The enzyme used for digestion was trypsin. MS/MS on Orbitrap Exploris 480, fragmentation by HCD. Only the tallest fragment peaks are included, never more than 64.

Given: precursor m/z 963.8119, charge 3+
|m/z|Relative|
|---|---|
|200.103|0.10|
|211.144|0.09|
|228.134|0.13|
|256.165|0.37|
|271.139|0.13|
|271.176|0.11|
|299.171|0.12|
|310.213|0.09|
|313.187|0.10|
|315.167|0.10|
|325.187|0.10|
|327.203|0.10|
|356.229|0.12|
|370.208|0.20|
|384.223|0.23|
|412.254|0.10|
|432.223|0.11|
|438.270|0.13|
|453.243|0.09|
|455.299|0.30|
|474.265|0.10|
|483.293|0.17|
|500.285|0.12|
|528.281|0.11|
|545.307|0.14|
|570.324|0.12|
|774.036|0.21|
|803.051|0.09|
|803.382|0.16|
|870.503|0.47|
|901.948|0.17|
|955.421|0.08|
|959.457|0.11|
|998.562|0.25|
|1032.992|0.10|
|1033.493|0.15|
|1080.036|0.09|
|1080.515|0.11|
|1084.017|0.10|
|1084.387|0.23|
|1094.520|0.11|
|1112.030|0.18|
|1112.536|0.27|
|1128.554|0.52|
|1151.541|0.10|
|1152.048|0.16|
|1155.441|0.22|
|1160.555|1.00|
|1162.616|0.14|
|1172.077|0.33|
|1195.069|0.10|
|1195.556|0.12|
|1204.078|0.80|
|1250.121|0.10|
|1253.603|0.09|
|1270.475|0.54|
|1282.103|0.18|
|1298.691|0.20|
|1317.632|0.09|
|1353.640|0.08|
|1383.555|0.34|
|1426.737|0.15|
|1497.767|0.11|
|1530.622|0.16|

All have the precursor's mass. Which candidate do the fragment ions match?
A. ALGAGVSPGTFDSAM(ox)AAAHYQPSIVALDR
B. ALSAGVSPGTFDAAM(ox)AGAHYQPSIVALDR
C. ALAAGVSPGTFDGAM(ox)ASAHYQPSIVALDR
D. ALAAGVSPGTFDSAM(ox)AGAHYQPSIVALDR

It is D, ALAAGVSPGTFDSAM(ox)AGAHYQPSIVALDR. b and y ions matched: 7 for A, 6 for B, 18 for C and 20 for D.

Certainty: very high
Annotated peaks:
ion	m/z
int. AAG	200.103
int. AGV	228.134
b3	256.165
int. AAGV	299.171
int. LAAG	313.187
int. AGVS	315.167
b4	327.203
a5	356.229
b5	384.223
a6	455.299
y4	474.265
b6	483.293
b7	570.324
y8	870.503
y17²⁺	901.948
y18²⁺	959.457
y9	998.562
y19²⁺	1032.992
y19²⁺ iso1	1033.493
y21²⁺	1112.030
y21²⁺ iso1	1112.536
y22-CH4SO²⁺	1128.554
y22-H2O²⁺	1151.541
y22-NH3²⁺	1152.048
y22²⁺	1160.555
y23-CH4SO²⁺	1172.077
y23-H2O²⁺	1195.069
y23-NH3²⁺	1195.556
y23²⁺	1204.078
y25-CH4SO²⁺	1250.121
y24²⁺	1253.603
y25²⁺	1282.103
y11	1298.691
y26²⁺	1317.632
y13	1426.737
y14	1497.767